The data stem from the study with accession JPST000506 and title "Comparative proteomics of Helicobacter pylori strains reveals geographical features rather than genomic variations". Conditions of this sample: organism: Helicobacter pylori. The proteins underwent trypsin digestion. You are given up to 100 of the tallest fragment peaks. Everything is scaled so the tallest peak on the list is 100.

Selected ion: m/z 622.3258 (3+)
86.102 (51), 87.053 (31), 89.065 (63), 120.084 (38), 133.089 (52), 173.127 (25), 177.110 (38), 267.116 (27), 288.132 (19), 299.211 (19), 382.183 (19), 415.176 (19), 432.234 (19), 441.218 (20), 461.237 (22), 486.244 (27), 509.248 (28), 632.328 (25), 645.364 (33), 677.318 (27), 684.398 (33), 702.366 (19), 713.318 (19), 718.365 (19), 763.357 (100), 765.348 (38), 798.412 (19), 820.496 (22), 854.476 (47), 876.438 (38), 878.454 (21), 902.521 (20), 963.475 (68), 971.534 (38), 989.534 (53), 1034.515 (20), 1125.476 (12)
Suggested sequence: (+57.02)-SALNKIFASIMQEIDK [very weak]; else SALNK(+57.02)IFASIMQEIDK [very weak]
Measured neutral mass: 1863.956 Da
Marked peaks (best match):
y6++: 382.183
y4-H2O: 486.244
y9-NH3++: 509.248
y5: 632.328
b6: 684.398
y6: 763.357
y7: 876.438
b8: 902.521
y8: 963.475
b9-H2O: 971.534
b9: 989.534
y9: 1034.515